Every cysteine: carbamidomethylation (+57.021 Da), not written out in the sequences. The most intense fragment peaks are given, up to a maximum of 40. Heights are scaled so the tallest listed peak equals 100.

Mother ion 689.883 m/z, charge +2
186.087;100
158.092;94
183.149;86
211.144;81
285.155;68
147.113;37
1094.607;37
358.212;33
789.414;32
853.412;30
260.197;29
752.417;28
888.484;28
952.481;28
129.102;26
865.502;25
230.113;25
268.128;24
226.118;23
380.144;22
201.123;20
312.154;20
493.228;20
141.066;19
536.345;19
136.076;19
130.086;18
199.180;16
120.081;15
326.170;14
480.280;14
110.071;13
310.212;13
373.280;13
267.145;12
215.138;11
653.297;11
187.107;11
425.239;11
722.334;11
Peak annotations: 147.113 -> y1; 260.197 -> y2; 373.280 -> y3; 536.345 -> y4; 752.417 -> y6; 865.502 -> y7; 1094.607 -> y9; 186.087 -> b2; 285.155 -> b3; 129.102 -> y1-H2O; 130.086 -> y1-NH3; 267.145 -> b3-H2O; 268.128 -> b3-NH3; 158.092 -> a2; 201.123 -> int(VT); 230.113 -> int(TQ); 380.144 -> int(SEY); 493.228 -> int(LSEY); 136.076 -> immonium Y
Sequences that fit:
* NAVTQLSEYILK [near certain, 99%]
Modified residues: none | Elemental formula: C62H103N15O20 | Matched intensity: 55% | Cleavages seen: 8 of 11 | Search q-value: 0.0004 | Residues the ladder does not order: N1-A2, T4-Q5, S7-E8

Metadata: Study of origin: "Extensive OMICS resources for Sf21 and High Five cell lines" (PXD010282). Organisms in this study: Spodoptera frugiperda and Trichoplusia ni. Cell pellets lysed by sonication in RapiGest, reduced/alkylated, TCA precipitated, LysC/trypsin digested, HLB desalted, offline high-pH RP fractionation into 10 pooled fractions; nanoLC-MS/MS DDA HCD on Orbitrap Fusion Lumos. Conditions of this sample: strain: Sf21; material: cells; extract: tryptic peptides, high pH reversed-phase prefractionated; method: MaxQuant Andromeda peak list, HCD FTMS. The digesting enzyme was trypsin. Fragment peaks have been charge-reduced to 1+ wherever their charge could be determined.